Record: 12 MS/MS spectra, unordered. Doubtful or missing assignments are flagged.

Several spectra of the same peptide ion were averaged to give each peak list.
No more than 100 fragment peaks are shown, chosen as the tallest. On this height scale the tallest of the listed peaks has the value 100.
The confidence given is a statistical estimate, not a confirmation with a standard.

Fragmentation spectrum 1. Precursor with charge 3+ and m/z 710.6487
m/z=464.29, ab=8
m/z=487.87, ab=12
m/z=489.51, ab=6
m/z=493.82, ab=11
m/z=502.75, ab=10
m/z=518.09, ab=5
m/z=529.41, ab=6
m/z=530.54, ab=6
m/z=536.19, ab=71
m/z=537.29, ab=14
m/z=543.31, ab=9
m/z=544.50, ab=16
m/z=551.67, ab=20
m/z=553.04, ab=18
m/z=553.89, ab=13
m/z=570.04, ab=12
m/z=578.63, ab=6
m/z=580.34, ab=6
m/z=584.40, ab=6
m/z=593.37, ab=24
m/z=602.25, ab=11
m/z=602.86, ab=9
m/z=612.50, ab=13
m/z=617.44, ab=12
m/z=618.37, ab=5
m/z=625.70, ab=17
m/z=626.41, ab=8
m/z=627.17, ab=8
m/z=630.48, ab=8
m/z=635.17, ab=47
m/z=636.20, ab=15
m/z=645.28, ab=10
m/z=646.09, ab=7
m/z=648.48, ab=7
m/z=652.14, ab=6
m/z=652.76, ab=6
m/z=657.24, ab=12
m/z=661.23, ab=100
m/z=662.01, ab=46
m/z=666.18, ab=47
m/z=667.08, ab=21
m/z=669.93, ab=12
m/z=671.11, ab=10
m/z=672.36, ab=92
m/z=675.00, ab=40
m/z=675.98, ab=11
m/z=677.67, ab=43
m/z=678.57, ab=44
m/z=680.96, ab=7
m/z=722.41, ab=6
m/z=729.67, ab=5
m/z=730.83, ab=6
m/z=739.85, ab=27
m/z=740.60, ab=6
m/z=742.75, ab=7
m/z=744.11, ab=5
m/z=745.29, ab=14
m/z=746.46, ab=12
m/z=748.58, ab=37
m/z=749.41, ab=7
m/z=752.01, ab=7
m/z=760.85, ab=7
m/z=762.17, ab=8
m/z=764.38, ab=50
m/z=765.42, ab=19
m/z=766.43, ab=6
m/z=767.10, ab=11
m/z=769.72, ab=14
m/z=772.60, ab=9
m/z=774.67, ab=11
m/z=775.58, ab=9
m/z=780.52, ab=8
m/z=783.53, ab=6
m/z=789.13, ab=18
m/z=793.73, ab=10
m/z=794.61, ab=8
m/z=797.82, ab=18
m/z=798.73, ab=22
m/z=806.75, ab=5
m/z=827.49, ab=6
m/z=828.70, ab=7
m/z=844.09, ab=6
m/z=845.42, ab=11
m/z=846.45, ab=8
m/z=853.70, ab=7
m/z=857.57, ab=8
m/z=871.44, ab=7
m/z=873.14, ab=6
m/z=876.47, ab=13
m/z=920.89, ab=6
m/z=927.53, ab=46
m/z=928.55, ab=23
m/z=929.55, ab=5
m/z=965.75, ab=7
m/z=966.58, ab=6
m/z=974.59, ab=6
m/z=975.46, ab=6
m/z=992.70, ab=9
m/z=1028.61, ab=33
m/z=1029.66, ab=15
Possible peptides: {"KKS[Phospho]YEEEQTYEVPYEK": "leaning", "KKSY[Phospho]EEEQTYEVPYEK": "doubtful"}
The doubt is over which residue is modified.
Assigned peaks for the leading candidate: 487.87 [b7++] | 502.75 [b8-H3PO4++] | 536.19 [y4+] | 537.29 [y4+ M+1] | 551.67 [b8++] | 602.25 [b9++] | 635.17 [y5+ or b10-H3PO4++] | 675.00 [b10-H2O++] | 677.67 [precursor-H3PO4+++] | 748.58 [b11++] | 764.38 [y6+] | 765.42 [y6+ M+1] | 772.60 [y12++] | 797.82 [b12++ or b13-H3PO4++] | 845.42 [b6+] | 876.47 [b7-H3PO4+] | 927.53 [y7+] | 928.55 [y7+ M+1] | 992.70 [b15++ or y15-H2O++] | 1028.61 [y8+] | 1029.66 [y8+ M+1]

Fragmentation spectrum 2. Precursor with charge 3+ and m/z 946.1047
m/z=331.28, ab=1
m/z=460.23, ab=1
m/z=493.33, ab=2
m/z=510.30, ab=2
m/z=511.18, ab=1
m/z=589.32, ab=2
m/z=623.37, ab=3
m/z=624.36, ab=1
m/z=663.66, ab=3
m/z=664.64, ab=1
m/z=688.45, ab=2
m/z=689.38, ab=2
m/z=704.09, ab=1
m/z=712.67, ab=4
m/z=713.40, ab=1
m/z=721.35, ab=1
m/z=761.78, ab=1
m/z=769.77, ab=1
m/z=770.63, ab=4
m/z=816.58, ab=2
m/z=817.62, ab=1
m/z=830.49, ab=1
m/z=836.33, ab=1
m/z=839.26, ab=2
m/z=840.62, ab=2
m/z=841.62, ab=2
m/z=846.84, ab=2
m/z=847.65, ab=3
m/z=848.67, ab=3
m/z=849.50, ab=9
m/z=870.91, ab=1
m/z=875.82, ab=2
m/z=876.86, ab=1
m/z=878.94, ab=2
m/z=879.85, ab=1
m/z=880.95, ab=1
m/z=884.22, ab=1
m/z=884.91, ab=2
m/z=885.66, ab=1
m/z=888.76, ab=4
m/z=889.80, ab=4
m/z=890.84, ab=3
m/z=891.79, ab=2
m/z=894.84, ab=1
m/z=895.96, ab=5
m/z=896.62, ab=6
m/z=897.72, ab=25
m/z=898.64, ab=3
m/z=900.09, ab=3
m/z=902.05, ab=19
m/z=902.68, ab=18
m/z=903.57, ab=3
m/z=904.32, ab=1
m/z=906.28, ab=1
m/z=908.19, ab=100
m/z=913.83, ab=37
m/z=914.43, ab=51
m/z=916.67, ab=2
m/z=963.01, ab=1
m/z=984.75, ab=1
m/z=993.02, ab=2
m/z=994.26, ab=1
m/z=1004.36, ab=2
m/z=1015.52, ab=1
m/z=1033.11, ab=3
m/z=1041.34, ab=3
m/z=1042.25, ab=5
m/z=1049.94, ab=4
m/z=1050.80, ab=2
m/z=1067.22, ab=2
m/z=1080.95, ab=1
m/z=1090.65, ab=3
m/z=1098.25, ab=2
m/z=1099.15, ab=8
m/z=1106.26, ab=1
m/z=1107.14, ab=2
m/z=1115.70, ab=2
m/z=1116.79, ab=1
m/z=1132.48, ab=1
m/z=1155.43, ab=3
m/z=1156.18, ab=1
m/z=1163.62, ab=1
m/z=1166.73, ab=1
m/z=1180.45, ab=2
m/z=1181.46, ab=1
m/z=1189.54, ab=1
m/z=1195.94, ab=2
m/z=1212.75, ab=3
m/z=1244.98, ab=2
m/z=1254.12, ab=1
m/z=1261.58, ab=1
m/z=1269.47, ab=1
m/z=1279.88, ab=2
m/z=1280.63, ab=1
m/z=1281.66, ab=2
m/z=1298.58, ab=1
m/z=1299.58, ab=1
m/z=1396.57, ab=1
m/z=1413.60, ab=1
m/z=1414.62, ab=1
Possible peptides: {"EGLNNINGEKNDDNNS[Phospho]IVKVEESPK": "leaning", "EGLNNINGEKNDDNNSIVKVEES[Phospho]PK": "doubtful"}
The doubt is over which residue is modified.
Assigned peaks for the leading candidate: 589.32 [y5+] | 623.37 [b6-H2O+] | 624.36 [b6-H2O+ M+1] | 663.66 [y12-H3PO4++] | 688.45 [y6+] | 712.67 [y12++] | 816.58 [y7+] | 817.62 [y7+ M+1] | 895.96 [b16-H2O++] | 913.83 [precursor-H3PO4+++]

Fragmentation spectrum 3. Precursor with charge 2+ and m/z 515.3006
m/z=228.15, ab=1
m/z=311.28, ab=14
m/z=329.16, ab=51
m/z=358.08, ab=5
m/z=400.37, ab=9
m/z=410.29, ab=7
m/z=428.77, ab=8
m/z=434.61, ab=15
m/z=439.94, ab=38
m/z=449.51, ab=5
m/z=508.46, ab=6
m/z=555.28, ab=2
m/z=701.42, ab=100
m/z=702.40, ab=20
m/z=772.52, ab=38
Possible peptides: {"K[Acetyl]SAPVSTGIK": "tentative", "[Acetyl]-KSAPVSTGIK": "doubtful"}
The doubt is over which residue is modified.
Assigned peaks for the leading candidate: 311.28 [b3-H2O+] | 329.16 [b3+] | 400.37 [y4-H2O+] | 508.46 [b5-NH3+] | 701.42 [y7+] | 702.40 [y7+ M+1] | 772.52 [y8+]

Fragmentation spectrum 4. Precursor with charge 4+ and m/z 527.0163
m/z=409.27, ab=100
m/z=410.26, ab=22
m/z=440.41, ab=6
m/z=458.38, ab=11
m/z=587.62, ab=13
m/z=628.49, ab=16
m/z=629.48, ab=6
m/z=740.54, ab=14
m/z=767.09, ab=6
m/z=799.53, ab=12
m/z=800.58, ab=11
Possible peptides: {"RHDIS[Phospho]RSREEMIGIIGR": "tentative", "RHDISRS[Phospho]REEMIGIIGR": "tentative"}
The doubt is over which residue is modified.
Assigned peaks for the leading candidate: 409.27 [b3+] | 410.26 [b3+ M+1] | 440.41 [y4-H2O+] | 458.38 [y4+] | 587.62 [y10++] | 628.49 [y6+] | 629.48 [y6+ M+1]

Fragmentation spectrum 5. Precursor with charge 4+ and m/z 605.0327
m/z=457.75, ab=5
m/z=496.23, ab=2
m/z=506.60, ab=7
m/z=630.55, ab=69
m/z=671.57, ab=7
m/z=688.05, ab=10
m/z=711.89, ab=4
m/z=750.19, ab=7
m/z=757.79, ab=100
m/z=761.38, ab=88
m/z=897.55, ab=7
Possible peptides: {"FNFSHGSHEDHKEMFNNVLK": "fairly confident"}
Molecular formula: C107H153N31O32S
Monoisotopic mass: 2416.1019 Da
Intensity explained: 63%
Assigned peaks: 457.75 [b8++] | 496.23 [b4+] | 630.55 [y10++] | 688.05 [y11++] | 757.79 [b19+++ or y19+++] | 897.55 [b8-NH3+]

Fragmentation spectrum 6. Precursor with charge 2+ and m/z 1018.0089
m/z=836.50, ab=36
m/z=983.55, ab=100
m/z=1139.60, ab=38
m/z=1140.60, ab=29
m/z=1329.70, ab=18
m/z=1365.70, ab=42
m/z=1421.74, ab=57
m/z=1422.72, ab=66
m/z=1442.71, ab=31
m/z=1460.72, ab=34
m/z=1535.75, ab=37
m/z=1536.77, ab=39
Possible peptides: {"TVIWNGPQGVFEMPNFAK": "fairly confident"}
Molecular formula: C95H139N23O25S
Monoisotopic mass: 2034.0033 Da
Intensity explained: 70%
Assigned peaks: 836.50 [y7+] | 983.55 [y8+] | 1139.60 [y10+] | 1140.60 [y10+ M+1] | 1421.74 [y13+] | 1442.71 [b13-NH3+] | 1535.75 [y14+] | 1536.77 [y14+ M+1]

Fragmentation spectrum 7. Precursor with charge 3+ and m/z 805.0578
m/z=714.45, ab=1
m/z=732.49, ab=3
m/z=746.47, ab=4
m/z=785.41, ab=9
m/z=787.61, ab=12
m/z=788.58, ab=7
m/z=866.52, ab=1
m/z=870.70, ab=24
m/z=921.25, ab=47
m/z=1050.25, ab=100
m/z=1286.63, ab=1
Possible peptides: {"TNVEETQPVENVNNVNDDVRK": "fairly confident"}
Molecular formula: C98H161N31O40
Monoisotopic mass: 2412.1517 Da
Intensity explained: 84%
Assigned peaks: 746.47 [y6+] | 870.70 [y15++] | 921.25 [y16++] | 1050.25 [y18++] | 1286.63 [y11+]

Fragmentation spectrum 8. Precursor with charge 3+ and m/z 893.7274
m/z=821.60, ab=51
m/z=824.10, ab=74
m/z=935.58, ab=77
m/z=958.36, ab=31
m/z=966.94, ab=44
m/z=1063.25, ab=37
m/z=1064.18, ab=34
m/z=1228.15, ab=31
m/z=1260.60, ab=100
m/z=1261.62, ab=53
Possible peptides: {"KNDVMMDS[Phospho]EEDKEINAVYINNK": "tentative"}
Assigned peaks: 821.60 [y7+] | 824.10 [b14-H3PO4++] | 935.58 [y8+] | 1063.25 [y18-H3PO4++]

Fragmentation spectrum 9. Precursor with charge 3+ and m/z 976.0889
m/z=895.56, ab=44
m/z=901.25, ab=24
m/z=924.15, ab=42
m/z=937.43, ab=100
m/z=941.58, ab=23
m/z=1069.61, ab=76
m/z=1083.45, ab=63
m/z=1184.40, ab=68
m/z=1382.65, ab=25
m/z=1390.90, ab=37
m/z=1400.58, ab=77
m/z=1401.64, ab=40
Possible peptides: {"KMFSS[Phospho]QFFTQTLTDDSSSNSMSELK": "doubtful", "KMFS[Phospho]SQFFTQTLTDDSSSNSMSELK": "doubtful", "KMFSSQFFT[Phospho]QTLTDDSSSNSMSELK": "doubtful"}
The doubt is over which residue is modified.
Assigned peaks for the leading candidate: 895.56 [y8+] | 924.15 [b16-H3PO4++] | 1069.61 [y10+ or y19++] | 1083.45 [b8+] | 1184.40 [y11+ or b9+] | 1390.90 [b24++] | 1400.58 [y13+] | 1401.64 [y13+ M+1]

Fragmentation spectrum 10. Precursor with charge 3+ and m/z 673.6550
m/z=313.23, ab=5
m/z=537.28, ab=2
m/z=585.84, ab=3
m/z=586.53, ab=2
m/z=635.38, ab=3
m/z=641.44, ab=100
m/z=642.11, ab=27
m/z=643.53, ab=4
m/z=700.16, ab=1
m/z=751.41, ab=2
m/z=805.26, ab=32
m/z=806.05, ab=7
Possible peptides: {"GS[Phospho]GEPLIDVHDLISDMIK": "tentative"}
Assigned peaks: 313.23 [b4-H3PO4+] | 585.84 [y10++] | 641.44 [precursor-H3PO4+++] | 643.53 [y11++] | 751.41 [b8-H3PO4+] | 805.26 [y14++]

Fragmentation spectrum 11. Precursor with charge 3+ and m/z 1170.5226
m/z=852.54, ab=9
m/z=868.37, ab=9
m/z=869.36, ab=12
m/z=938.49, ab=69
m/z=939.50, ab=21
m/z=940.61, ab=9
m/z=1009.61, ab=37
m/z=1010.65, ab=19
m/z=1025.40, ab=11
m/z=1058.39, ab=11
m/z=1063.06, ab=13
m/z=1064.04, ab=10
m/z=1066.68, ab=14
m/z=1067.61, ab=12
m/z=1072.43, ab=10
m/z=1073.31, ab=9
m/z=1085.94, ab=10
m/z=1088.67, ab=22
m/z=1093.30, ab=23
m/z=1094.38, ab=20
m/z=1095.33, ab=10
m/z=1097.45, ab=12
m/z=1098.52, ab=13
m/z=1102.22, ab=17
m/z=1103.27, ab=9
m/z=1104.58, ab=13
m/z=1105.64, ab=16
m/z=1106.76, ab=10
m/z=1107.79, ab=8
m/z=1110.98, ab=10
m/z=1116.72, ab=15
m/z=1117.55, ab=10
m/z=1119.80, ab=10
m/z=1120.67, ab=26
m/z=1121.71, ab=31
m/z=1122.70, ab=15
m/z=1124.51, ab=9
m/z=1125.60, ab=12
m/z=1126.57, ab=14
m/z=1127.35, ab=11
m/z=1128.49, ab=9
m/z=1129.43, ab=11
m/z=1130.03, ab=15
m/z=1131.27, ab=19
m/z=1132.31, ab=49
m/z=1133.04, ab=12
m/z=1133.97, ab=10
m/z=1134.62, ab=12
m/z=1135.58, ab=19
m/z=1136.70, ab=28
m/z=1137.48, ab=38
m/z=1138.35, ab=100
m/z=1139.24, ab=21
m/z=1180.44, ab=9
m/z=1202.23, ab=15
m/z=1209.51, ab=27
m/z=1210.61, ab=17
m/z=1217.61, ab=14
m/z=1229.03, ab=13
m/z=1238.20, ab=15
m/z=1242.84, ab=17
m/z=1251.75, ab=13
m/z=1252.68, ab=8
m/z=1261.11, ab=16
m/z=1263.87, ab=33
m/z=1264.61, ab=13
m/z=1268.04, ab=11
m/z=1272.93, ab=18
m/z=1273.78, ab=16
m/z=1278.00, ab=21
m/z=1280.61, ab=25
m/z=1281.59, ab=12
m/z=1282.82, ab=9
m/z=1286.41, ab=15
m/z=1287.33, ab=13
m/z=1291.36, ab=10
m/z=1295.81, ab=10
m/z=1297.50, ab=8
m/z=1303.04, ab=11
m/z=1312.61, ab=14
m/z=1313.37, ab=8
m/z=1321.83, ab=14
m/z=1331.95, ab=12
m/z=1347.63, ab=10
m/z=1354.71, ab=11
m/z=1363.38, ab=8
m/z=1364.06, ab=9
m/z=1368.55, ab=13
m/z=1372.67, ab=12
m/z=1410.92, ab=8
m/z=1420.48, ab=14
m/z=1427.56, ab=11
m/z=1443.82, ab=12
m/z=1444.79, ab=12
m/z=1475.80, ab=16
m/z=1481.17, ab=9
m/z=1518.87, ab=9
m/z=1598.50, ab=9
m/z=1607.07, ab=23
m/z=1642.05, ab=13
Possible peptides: {"NLANEENTPTAPHLIENQY[Phospho]AAEAPYDEWTK": "tentative", "NLANEENTPT[Phospho]APHLIENQYAAEAPYDEWTK": "doubtful"}
The doubt is over which residue is modified.
Assigned peaks for the leading candidate: 938.49 [y7+] | 939.50 [y7+ M+1] | 1009.61 [y8+] | 1010.65 [y8+ M+1] | 1137.48 [b11-H2O+] | 1138.35 [y9+] | 1139.24 [y9+ M+1] | 1209.51 [y10+] | 1210.61 [y10+ M+1] | 1263.87 [y21++] | 1280.61 [y11+] | 1281.59 [y11+ M+1] | 1312.61 [y22++] | 1363.38 [y23++]

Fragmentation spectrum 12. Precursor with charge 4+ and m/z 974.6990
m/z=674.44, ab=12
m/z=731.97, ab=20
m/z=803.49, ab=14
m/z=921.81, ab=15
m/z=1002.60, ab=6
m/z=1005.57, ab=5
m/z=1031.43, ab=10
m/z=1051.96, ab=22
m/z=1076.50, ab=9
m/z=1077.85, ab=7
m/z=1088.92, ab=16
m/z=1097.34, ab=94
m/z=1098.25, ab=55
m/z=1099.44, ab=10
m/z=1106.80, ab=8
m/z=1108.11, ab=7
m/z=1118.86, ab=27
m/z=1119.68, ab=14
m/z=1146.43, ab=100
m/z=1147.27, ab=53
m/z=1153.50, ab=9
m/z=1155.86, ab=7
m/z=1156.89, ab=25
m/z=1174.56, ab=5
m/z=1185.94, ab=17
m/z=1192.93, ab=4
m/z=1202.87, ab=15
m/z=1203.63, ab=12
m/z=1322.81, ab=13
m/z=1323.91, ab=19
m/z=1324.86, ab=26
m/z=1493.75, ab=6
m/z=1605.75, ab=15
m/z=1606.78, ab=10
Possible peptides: {"DKWLMNESNMNELPENIKDEYVSYLC[Carbamidomethyl]S[Phospho]PLKR": "leaning", "DKWLMNESNMNELPENIKDEYVS[Phospho]YLC[Carbamidomethyl]SPLKR": "doubtful", "DKWLMNESNMNELPENIKDEYVSY[Phospho]LC[Carbamidomethyl]SPLKR": "doubtful"}
The doubt is over which residue is modified.
Assigned peaks for the leading candidate: 674.44 [b5+] | 803.49 [b13++] | 1097.34 [y18-H3PO4++ or y17++] | 1118.86 [y27+++ or b9+] | 1146.43 [y18++] | 1202.87 [y19++] | 1605.75 [b13+] | 1606.78 [b13+ M+1]

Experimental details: Sample: Plasmodium falciparum. Spectra were acquired by CID fragmentation. MS2 resolution: low (0.5 m/z tolerance).